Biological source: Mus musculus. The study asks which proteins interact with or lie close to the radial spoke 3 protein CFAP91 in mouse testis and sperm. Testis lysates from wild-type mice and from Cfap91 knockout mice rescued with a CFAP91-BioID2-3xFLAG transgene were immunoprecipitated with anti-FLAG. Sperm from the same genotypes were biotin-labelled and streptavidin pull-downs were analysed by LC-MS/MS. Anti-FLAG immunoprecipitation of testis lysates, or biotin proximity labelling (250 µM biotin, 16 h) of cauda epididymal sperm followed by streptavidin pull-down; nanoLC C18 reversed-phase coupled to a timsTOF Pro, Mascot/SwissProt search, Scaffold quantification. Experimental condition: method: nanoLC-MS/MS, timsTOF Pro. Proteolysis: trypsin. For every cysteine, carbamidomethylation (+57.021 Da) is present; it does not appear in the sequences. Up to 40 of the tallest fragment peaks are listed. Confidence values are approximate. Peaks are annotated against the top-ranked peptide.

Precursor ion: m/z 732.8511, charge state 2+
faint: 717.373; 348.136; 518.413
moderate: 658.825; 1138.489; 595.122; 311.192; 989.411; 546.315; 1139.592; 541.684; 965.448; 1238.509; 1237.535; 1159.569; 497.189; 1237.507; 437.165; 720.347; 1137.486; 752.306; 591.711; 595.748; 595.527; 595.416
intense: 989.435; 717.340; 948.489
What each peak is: 720.347 = y6, 989.435 = y9 +PGD, 1237.535 = y11 +TF, 989.411 = b9
Rank 1: NLTFPGDEDLSEK
How sure: high, 90%
Modified residues: none
Molecular formula: C63H97N15O25
Monoisotopic mass: 1463.6780 Da
Precursor error: +6.6 ppm
Intensity explained: 28%
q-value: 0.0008
Source protein: Leucine-rich repeat-containing protein 46 (Lrrc46, Q9DAP0)
Residues: 30-42
Organism: Mus musculus
Order not shown by the fragments: N1-L2, T3-F4, P5-D7, E8-D9, L10-K13